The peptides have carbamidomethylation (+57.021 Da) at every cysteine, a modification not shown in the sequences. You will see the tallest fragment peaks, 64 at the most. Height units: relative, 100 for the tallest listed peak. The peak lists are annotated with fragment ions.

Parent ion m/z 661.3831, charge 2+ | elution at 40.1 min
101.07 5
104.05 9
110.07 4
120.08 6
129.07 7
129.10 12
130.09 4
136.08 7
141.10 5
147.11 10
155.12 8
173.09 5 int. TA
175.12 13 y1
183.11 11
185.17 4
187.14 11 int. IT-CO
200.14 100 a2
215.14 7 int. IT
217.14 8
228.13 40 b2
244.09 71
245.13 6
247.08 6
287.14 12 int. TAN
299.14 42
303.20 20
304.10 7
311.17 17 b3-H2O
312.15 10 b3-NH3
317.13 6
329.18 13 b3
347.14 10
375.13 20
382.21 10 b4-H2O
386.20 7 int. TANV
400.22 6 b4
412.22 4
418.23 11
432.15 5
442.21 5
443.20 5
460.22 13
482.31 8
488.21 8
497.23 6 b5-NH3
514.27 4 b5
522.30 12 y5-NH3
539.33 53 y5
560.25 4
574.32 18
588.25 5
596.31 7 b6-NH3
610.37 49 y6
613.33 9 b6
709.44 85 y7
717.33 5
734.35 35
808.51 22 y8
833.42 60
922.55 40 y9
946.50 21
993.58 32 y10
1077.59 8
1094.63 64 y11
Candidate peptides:
1) NITANVVAPGPIR [0.99]
Formula: C58H100N18O17
Calculated monoisotopic mass: 1320.7514 Da
Precursor error: +0.2 ppm
Matched intensity: 56%
Protein's organism: Frankia alni
Probable second peptide in the scan: AGDMIVCGVDGVK (2+, m/z 660.82): b2 129.07, y1 147.11, b3 244.09, y3 303.20, b4 375.13, y4 418.23, b5 488.21, y6 574.32, y7 734.35, y8 833.42, y9 946.50

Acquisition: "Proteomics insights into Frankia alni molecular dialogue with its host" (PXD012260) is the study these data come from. The sample comes from Frankia alni ACN14a. Recorded for this sample: strain: ACN14a. Enzyme: trypsin. Run on Q Exactive.